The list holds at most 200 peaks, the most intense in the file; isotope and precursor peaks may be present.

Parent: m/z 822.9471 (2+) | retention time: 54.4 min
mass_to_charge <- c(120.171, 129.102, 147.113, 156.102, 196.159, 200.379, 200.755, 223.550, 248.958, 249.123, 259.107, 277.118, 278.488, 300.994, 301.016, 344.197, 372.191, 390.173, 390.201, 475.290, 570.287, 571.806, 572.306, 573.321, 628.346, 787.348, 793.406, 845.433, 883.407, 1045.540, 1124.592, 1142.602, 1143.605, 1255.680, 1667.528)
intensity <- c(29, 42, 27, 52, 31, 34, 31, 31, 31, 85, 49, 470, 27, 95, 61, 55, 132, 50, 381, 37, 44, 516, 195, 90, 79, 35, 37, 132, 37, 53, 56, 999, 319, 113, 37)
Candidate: EFLLPK(lac)GTNPESIK (90%)
Mods: lactylation on K6; Chemical formula: C75H121N17O24; Calculated mass: 1643.8770 Da; Mass error: +1.6 ppm; Explained intensity: 84%; Bond coverage: 7 of 13; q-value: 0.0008; Measured neutral mass: 1643.880 Da; Stretches of unproven order: E1-F2, G7-N9, P10-I13
Peaks accounted for: [(147.113, "y1"), (573.321, "y5"), (845.433, "y8"), (1045.540, "y9"), (1142.602, "y10"), (571.806, "y10^2"), (1255.680, "y11"), (628.346, "y11^2"), (277.118, "b2"), (390.201, "b3"), (129.102, "y1-H2O"), (1124.592, "y10-H2O"), (259.107, "b2-H2O"), (372.191, "b3-H2O"), (249.123, "a2"), (570.287, "int(PK(lac)GTN)"), (572.306, "y10^2 iso1"), (1143.605, "y10 iso1")]

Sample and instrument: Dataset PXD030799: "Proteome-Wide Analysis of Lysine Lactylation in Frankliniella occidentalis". The sample was taken from Frankliniella sp. BIOUG14947-G11. Experimental condition: material: whole insect; extract: anti-lactyllysine immunoaffinity enrichment. The proteins had been digested by trypsin. Acquisition details: instrument Q Exactive HF, fragmentation HCD.